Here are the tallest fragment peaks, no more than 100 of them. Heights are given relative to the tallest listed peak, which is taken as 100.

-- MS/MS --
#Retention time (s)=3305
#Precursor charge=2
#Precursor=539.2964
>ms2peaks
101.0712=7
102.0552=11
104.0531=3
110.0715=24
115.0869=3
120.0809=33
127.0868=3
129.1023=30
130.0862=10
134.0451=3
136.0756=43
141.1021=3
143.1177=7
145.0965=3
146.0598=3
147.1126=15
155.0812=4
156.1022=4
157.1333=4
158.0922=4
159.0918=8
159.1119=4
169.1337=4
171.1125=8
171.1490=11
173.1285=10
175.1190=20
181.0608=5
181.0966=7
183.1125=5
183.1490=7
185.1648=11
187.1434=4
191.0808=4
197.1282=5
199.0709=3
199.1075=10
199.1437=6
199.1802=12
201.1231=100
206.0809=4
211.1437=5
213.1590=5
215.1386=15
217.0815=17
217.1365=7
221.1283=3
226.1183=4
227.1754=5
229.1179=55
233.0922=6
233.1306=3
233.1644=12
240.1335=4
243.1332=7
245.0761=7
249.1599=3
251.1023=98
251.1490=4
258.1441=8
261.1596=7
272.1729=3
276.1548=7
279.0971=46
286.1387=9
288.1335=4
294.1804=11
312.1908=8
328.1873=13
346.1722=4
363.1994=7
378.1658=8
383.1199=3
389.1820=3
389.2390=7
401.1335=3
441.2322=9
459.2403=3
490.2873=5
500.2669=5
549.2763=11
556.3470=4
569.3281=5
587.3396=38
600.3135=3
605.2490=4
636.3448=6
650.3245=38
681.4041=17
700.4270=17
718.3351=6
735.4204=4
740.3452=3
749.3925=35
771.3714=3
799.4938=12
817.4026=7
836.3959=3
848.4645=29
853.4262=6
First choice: DYVLPTIEK
Estimated confidence: confident, 99%
Bonds covered: 7 of 8 | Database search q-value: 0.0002 | Neutral mass: 1076.578 Da | Termini: one end was not made by the enzyme | Order not fixed by the main ion series: D1-Y2
Fragment assignments:
Imm-E	102.06
y1-H2O	129.10
y1-NH3	130.09
Imm-Y	136.08
y1	147.11
a2	251.10
y2-H2O	258.14
y2	276.15
b2	279.10
internal LPT-H2O	294.18
internal LPT	312.19
b3	378.17
y3	389.24
internal PTIE	441.23
y4	490.29
y5-H2O	569.33
y5	587.34
y6	700.43
y7	799.49

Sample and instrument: Biological source: Drosophila melanogaster. The digest was prepared with trypsin. These are HCD spectra acquired on Q Exactive.